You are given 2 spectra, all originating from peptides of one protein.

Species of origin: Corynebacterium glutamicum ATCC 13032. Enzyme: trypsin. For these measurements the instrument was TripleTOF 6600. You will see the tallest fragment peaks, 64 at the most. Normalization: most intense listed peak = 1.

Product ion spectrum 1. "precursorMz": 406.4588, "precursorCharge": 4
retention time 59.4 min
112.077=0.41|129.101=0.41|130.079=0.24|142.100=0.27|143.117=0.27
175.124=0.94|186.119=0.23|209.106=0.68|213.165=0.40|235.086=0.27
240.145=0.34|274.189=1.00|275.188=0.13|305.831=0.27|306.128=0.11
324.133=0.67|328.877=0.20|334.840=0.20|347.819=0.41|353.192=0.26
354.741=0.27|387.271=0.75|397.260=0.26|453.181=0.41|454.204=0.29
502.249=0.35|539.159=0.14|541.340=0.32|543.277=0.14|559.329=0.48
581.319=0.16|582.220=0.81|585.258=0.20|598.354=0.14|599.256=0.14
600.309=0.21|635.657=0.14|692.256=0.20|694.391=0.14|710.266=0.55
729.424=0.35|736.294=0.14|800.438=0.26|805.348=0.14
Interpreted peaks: y2 +VR at 274.189 | y3 +L at 387.271 | y5 +GD at 559.329 | y7 +GI at 729.424 | b2 +AH at 209.106 | b3 +D at 324.133 | b4 +E at 453.181 | b5 +E at 582.220 | b6 +Q at 710.266 | b6-H2O at 692.256 | b7-H2O at 805.348
Hits:
1. AHDEEQIAGIGDLVR (prob. 99%)

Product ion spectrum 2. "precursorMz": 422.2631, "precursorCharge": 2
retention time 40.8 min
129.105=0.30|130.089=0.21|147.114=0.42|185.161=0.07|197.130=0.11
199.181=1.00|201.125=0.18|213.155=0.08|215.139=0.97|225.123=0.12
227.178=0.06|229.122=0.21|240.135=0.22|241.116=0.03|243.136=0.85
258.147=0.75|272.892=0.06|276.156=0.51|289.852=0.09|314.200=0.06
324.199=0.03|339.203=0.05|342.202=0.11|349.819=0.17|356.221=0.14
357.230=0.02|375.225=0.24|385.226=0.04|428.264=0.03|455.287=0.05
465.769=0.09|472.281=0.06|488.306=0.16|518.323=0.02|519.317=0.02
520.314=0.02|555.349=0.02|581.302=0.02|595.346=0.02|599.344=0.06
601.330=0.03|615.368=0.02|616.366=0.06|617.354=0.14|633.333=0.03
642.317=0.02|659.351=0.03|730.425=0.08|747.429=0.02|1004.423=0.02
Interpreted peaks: y1 +K at 147.114 | y2 +E at 276.156 | y3 +V at 375.225 | y4 +I at 488.306 | y5 +E at 617.354 | y6 +I at 730.425 | b2 +LI at 227.178 | b3 +E at 356.221 | y1-H2O at 129.105 | y2-H2O at 258.147 | y5-H2O at 599.344 | a2 at 199.181 | internal-IE-CO at 215.139 | internal-IE-H2O at 225.123 | internal-IE at 243.136 | internal-EIV at 342.202 | internal-IEIV at 455.287
Hits:
1. LIEIVEK (prob. 99%)

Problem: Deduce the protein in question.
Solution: Small ribosomal subunit protein uS17 (rpsQ, Q8NSZ7).

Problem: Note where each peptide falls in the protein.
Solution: AHDEEQIAGIGDLVR (55-69), LIEIVEK (84-90).

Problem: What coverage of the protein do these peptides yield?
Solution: They cover 24% of the protein, 22 of its 92 residues.